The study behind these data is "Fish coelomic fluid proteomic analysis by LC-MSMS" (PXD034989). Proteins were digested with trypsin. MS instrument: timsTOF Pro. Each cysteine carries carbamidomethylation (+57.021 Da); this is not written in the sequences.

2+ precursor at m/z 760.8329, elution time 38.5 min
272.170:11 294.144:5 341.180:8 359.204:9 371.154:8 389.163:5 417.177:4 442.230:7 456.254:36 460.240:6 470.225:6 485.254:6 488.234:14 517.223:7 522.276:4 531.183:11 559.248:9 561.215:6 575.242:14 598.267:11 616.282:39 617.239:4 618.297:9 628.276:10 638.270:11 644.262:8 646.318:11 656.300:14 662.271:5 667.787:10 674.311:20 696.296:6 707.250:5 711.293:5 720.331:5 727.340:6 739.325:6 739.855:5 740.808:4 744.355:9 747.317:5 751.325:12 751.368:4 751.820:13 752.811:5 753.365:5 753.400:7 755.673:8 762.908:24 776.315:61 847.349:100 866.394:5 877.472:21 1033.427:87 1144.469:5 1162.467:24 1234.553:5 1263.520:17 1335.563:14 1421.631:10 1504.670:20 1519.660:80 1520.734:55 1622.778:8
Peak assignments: 272.170 [y2 +PR] | 359.204 [y3 +S] | 456.254 [y4 +P] | 616.282 [y5 +C] | 776.315 [y6 +C] | 847.349 [y7 +A] | 1033.427 [y8 +W] | 517.223 [y8^2] | 1263.520 [y10 +TE] | 667.787 [y11^2 +A] | 711.293 [y12^2 +S] | 488.234 [b5] | 674.311 [b6 +W] | 1162.467 [b10] | 598.267 [y5-H2O] | 341.180 [b4-H2O] | 470.225 [b5-H2O] | 656.300 [b6-H2O] | 727.340 [b7-H2O] | 1144.469 [b10-H2O] | 460.240 [a5] | 646.318 [a6] | 751.820 [p-H2O^2] | 389.163 [internal-SATE] | 417.177 [internal-TEW]
Sequence: VSATEWACCPSPR
Probability: 99%
Mods: only the fixed ones | Calculated monoisotopic mass: 1519.6548 Da | Error: -2.3 ppm | Matched intensity: 54% | Bond coverage: 10 of 12 | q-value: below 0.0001 | From protein: Granulin b (grnb, A0A8C9X789) | Neutral mass: 1519.651 Da